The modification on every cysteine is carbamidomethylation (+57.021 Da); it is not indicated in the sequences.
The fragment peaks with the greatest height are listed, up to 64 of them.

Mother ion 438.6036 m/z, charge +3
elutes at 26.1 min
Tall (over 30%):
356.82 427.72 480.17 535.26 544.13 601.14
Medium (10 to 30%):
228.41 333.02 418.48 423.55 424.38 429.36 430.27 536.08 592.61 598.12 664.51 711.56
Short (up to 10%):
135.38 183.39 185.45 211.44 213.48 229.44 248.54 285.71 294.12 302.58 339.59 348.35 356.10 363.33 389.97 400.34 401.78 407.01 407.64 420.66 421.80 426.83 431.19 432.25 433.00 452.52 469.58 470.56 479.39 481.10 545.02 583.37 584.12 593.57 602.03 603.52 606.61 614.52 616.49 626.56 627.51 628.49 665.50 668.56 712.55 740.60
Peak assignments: 711.56 = y6, 423.55 = y7++ +K(+6.02), 480.17 = y8++ +L, 544.13 = y9++ +Q, 601.14 = y10++ +N, 712.55 = y6 13C
Possible peptides:
1. LNQLK(+6.02)PGLQYK(+6.02) [probable]
Mods: a heavy SILAC label on K5 and a heavy SILAC label on K11
Formula: C48[13C]12H100N16O16
Error: -1.2 ppm
Bond coverage: 5 of 10
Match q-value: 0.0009
Protein: Interleukin enhancer-binding factor 3 (ILF3, Q12906)
Residues the ladder does not order: P6-K11

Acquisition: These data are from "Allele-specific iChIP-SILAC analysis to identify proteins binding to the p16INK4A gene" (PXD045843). Taxon: Homo sapiens. Experimental condition: strain: HCT116; material: cells; treatment: anti-FLAG immunoprecipitation (iChIP of p16INK4A locus). Enzyme: trypsin. Spectra were recorded on LTQ Orbitrap Velos using CID fragmentation. Expect fragment mass errors of up to 0.5 m/z.